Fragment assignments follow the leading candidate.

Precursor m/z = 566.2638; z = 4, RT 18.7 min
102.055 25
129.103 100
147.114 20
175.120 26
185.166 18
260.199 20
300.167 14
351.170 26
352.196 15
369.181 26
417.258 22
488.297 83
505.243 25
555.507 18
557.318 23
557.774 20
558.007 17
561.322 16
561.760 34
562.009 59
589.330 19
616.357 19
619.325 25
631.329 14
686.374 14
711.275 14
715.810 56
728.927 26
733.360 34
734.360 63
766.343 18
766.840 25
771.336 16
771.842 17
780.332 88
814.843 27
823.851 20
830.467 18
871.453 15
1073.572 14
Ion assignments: 147.114 (y(1) +K), 417.258 (y(3) +NR), 488.297 (y(4) +A), 616.357 (y(5) +Q), 352.196 (y(6)^2 +S), 715.810 (b(13)^2), 780.332 (b(14)^2 +E), 823.851 (b(15)^2 +S), 129.103 (y(1)-H2O), 300.167 (y(5)-NH3^2), 871.453 (y(8)-H2O), 771.336 (b(14)-H2O^2), 814.843 (b(15)-H2O^2), 561.760 (precursor-H2O^4), 562.009 (precursor-NH3^4), 102.055 (E immonium), 771.842 (b(14)-H2O^2 iso1)
Candidates:
1. SKTMNNLQEAFAGESQANRK and a calcium ion in place of two protons (+37.947 Da), position not fixed by the fragments, tentative
Measured neutral mass: 2261.026 Da

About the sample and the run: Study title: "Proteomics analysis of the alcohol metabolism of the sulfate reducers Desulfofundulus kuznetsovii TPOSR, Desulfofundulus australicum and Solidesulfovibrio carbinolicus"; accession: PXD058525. Sample conditions: material: cells; genotype: wild type; treatment: electron donor: ethanol; dose: 20 mM; medium: sulfate basal medium with cobalt and vitamin B12; time: mid-exponential phase. Cleaved with trypsin. Instrument used: Orbitrap Exploris 480. Fragmentation used: HCD.